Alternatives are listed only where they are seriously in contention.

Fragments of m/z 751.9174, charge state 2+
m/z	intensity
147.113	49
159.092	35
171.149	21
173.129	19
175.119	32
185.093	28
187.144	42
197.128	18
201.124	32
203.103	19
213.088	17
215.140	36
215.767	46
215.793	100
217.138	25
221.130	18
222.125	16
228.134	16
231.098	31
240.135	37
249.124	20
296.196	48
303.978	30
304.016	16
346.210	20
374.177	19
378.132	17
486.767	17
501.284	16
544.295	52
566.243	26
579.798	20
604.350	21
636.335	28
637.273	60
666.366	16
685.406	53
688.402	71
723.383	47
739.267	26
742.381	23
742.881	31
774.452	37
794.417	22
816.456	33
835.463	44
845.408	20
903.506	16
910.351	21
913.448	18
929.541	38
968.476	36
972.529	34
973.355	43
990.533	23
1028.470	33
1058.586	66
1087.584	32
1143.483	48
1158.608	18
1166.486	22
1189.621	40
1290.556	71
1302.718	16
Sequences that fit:
  VTIMELQTQLAQK, probability 99%
Calculated monoisotopic mass: 1501.8174 Da
Precursor mass error: +1.9 ppm
Share of listed intensity explained: 22%
Cleavages seen: 8 of 12
Protein: Golgin A4 (GOLGA4, A0A3Q1N365)
Precursor neutral mass: 1501.820 Da
Matched peaks:
147.113	49	y1
159.092	35	?
171.149	21	?
173.129	19	a2
175.119	32	?
185.093	28	?
187.144	42	?
197.128	18	?
201.124	32	b2
203.103	19	?
213.088	17	?
215.140	36	?
215.767	46	?
215.793	100	?
217.138	25	?
221.130	18	?
222.125	16	?
228.134	16	?
231.098	31	?
240.135	37	?
249.124	20	?
296.196	48	b3-H2O
303.978	30	?
304.016	16	?
346.210	20	y3
374.177	19	int IME
378.132	17	?
486.767	17	?
501.284	16	?
544.295	52	?
566.243	26	?
579.798	20	?
604.350	21	?
636.335	28	?
637.273	60	?
666.366	16	?
685.406	53	?
688.402	71	y6
723.383	47	?
739.267	26	?
742.381	23	?
742.881	31	?
774.452	37	?
794.417	22	?
816.456	33	y7
835.463	44	?
845.408	20	?
903.506	16	?
910.351	21	?
913.448	18	?
929.541	38	y8
968.476	36	?
972.529	34	?
973.355	43	?
990.533	23	?
1028.470	33	?
1058.586	66	y9
1087.584	32	?
1143.483	48	?
1158.608	18	?
1166.486	22	?
1189.621	40	y10
1290.556	71	?
1302.718	16	y11

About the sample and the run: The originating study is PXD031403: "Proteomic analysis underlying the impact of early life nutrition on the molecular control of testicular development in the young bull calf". Taxonomy: Bos taurus. Sample conditions: material: testes parenchyma. Enzyme: trypsin. Run on Q Exactive, fragmented with HCD.